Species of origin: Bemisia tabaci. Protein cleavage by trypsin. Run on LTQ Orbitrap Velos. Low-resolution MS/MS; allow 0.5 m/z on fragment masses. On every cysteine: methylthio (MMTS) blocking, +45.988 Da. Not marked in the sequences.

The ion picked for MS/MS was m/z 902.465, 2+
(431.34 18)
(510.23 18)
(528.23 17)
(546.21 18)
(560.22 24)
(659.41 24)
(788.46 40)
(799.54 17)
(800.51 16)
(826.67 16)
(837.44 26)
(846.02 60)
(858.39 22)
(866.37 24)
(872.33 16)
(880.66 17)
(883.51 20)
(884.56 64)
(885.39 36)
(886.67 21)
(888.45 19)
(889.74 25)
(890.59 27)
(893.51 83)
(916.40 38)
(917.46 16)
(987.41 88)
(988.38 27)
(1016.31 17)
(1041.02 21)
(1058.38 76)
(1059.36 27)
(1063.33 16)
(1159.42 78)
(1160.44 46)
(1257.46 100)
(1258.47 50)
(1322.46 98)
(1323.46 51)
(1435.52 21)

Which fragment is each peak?
y5: 431.34
y6: 560.22
y7: 659.41
y8: 788.46
y9: 916.40
y10: 987.41
y11: 1058.38
y12: 1159.42
y13: 1322.46
y14: 1435.52
y17++: 846.02
b9: 888.45
b10: 1016.31
b8-H2O: 799.54
precursor-H2O++: 893.51
y9 M+1: 917.46
y10 M+1: 988.38
y11 M+1: 1059.36
y12 M+1: 1160.44
y13 M+1: 1323.46

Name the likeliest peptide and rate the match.
1) LPGTIYTAAQEVEAAGGR [99%]

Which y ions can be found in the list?
y5, y6, y7, y8, y9, y10, y11, y12, y13, y14 and y17.

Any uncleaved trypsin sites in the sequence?
No site was missed.